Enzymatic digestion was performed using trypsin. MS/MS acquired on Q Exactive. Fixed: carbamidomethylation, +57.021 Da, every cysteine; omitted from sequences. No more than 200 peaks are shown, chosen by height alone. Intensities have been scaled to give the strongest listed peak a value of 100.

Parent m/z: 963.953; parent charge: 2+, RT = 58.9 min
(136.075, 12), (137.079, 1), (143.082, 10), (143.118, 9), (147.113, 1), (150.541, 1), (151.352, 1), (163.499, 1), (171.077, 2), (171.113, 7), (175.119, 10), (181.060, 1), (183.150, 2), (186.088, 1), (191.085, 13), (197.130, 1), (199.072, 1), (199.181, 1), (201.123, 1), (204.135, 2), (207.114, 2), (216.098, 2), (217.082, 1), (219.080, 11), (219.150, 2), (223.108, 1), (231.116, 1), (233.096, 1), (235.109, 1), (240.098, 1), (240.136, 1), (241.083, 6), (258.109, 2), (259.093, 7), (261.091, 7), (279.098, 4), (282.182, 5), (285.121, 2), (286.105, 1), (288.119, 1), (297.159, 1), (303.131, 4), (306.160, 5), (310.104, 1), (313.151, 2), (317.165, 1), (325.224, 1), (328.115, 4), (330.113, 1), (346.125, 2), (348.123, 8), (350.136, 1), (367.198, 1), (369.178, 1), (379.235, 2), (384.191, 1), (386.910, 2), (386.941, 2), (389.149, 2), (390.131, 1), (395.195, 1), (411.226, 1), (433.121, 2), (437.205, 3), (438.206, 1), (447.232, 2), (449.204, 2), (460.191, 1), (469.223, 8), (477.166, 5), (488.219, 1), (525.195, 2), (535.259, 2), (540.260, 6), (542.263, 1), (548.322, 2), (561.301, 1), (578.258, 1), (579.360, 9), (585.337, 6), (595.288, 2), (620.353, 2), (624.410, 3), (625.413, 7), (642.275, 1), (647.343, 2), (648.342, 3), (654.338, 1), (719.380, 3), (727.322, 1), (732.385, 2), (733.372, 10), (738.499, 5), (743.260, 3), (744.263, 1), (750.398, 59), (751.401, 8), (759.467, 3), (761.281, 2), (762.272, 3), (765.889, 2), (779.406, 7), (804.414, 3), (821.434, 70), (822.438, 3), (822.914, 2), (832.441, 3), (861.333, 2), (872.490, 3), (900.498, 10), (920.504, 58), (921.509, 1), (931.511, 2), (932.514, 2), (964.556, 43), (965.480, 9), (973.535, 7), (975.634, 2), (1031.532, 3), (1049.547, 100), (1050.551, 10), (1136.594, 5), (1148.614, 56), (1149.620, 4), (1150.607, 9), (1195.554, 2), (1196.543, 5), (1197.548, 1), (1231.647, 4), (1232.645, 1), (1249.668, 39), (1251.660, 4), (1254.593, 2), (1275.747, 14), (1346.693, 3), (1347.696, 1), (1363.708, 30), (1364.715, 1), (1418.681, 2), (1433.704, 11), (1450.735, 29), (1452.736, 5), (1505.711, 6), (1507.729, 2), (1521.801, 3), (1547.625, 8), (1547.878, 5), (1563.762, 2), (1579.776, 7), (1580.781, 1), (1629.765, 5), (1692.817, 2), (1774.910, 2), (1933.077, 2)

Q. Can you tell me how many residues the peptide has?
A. 17 residues long.

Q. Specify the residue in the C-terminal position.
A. R (arginine).

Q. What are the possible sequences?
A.
1. SMEESNTVEVAPLAYMR (prob. 99%)

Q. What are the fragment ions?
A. {"175.119": "y(1)", "306.160": "y(2)", "469.223": "y(3)", "540.260": "y(4)", "750.398": "y(6)", "821.434": "y(7)", "920.504": "y(8)", "1049.547": "y(9)", "1148.614": "y(10)", "1249.668": "y(11)", "1363.708": "y(12)", "1450.735": "y(13)", "1579.776": "y(14)", "219.080": "b(2)", "348.123": "b(3)", "477.166": "b(4)", "733.372": "y(6)-17", "804.414": "y(7)-17", "1031.532": "y(9)-18", "1231.647": "y(11)-18", "1433.704": "y(13)-17", "330.113": "b(3)-18", "761.281": "b(7)-18", "861.333": "b(8)-17", "191.085": "a(2)", "143.118": "int(VA-28)", "171.113": "int(VA)", "199.072": "int(ES-18)", "201.123": "int(TV)", "207.114": "int(AY-28)", "216.098": "int(NT)", "217.082": "int(ES)", "233.096": "int(ME-28)", "235.109": "int(AY)", "241.083": "int(EE-18)", "259.093": "int(EE)", "261.091": "int(ME)", "282.182": "int(APL)", "285.121": "int(SNT-18)", "303.131": "int(SNT)", "328.115": "int(EES-18)", "346.125": "int(EES)", "390.131": "int(MEE)", "136.075": "imm(Y)", "137.079": "imm(Y)+i", "751.401": "y(6)+i", "822.438": "y(7)+i", "921.509": "y(8)+i", "1050.551": "y(9)+i", "1149.620": "y(10)+i", "1232.645": "y(11)-18+i", "1364.715": "y(12)+i", "1580.781": "y(14)+i"}

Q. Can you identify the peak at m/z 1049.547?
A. The identity of the m/z 1049.547 peak is y(9): the last 9 residues (EVAPLAYMR), charge 1+.

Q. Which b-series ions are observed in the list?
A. b2, b3 and b4.

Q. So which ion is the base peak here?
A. m/z 1049.547 represents y(9), namely the last 9 residues (EVAPLAYMR), charge 1+.